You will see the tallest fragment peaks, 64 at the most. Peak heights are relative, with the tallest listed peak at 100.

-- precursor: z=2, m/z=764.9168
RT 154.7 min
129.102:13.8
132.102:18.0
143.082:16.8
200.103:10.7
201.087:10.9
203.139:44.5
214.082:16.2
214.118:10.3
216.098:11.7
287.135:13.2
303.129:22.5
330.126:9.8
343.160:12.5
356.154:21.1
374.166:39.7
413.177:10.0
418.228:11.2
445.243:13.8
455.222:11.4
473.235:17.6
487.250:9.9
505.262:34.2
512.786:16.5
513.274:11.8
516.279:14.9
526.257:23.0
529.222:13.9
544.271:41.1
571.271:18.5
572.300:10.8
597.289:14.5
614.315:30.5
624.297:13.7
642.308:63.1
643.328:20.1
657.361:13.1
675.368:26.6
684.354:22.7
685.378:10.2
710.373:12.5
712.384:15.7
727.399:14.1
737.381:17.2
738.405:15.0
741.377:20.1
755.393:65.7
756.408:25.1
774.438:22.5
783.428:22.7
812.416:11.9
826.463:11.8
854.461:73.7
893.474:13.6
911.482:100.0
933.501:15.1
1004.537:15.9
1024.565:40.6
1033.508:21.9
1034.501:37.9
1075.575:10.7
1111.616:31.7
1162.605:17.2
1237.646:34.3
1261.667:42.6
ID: AAAEEGLLVGISSGAAL (99%)
Mods: none
Matched intensity: 56%
Bonds covered: 12 of 16
Measured neutral mass: 1527.819 Da
Cleavage: one end was not made by the enzyme
Order taken from the database: E5-G6, S13-A15
Marked peaks:
- 132.102: y1
- 143.082: b2
- 200.103: internal GAA
- 201.087: internal AE
- 203.139: y2
- 214.118: b3
- 216.098: internal SGA
- 287.135: internal SGAA
- 303.129: internal SSGA
- 330.126: internal AEE
- 343.160: b4
- 418.228: y5
- 487.250: y6-H2O
- 505.262: y6
- 529.222: b6
- 614.315: a7
- 624.297: b7-H2O
- 642.308: b7
- 657.361: y8-H2O
- 675.368: y8
- 727.399: a8
- 737.381: b8-H2O
- 755.393: b8
- 756.408: precursor-NH3^2
- 774.438: y9
- 826.463: a9
- 854.461: b9
- 893.474: b10-H2O
- 911.482: b10
- 1024.565: b11
- 1237.646: b14-H2O

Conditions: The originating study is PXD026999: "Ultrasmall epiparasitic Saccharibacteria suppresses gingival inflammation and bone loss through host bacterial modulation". Sample: Schaalia odontolytica. The study asks how association with the ultrasmall epibiont Saccharibacteria (TM7) changes its host bacterium Schaalia odontolytica XH001 and its ability to induce periodontal inflammation. Cell wall proteomes of XH001 cultures with and without the TM7 epibiont (5 biological replicates each) were compared by nanoLC-MS/MS. Digestion enzyme: trypsin. Source instrument: Orbitrap Fusion.